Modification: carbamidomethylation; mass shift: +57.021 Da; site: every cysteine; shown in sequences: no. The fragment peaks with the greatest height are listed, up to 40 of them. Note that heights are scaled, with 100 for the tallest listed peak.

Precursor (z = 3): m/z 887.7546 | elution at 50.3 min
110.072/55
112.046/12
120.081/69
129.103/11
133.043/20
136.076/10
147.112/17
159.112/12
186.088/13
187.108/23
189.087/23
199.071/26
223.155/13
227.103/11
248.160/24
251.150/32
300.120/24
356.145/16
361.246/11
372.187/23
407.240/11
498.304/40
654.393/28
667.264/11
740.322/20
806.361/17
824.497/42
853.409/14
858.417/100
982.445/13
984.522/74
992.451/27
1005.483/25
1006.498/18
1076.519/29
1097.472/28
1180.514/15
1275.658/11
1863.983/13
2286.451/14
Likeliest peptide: no peptide assigned
Observed mass: 2660.242 Da

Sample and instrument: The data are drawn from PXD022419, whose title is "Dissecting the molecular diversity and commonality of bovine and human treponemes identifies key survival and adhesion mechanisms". Conditions of this sample: organism: Treponema pedis; material: cell pellet. Digest: trypsin. Recorded on Q Exactive.